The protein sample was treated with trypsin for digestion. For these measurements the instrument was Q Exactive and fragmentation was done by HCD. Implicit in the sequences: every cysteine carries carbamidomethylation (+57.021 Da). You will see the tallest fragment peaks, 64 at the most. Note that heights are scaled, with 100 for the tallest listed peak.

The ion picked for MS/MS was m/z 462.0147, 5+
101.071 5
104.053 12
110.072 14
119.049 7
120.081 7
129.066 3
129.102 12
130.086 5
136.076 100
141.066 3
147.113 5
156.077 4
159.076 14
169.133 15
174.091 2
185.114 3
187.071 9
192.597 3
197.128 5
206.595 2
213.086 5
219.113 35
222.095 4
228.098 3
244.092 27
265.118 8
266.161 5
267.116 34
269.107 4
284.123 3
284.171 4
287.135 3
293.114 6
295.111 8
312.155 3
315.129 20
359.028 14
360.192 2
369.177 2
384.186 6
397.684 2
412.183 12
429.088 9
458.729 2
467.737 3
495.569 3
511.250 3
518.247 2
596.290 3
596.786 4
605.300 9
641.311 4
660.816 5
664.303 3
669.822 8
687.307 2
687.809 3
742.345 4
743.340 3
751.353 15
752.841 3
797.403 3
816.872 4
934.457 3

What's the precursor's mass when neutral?
In daltons, 2305.037, from (m/z − 1.00728) × 5.

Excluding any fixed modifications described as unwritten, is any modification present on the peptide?
Nope.

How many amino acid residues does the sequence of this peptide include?
19 amino acid residues.

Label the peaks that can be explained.
147.113,y_1
284.171,y_2
641.311,y_5
797.403,y_6
467.737,y_7^2
605.300,y_9^2
669.822,y_10^2
751.353,y_11^2
816.872,y_12^2
187.071,b_2
244.092,b_3
315.129,b_4
412.183,b_5
511.250,b_6
129.102,y_1-H2O
130.086,y_1-NH3
266.161,y_2-H2O
458.729,y_7-H2O^2
596.290,y_9-H2O^2
596.786,y_9-NH3^2
660.816,y_10-H2O^2
742.345,y_11-H2O^2
159.076,a_2
287.135,a_4
384.186,a_5
129.066,int. AG
169.133,int. PV-CO
197.128,int. PV
265.118,int. YE-CO
267.116,int. YM-CO
269.107,int. MH
293.114,int. YE
295.111,int. YM
360.192,int. PVY
101.071,imm. Q
104.053,imm. M
110.072,imm. H
120.081,imm. F
136.076,imm. Y

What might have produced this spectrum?
  DAGAPVYMYEFQHRPEMHK, probability 0.99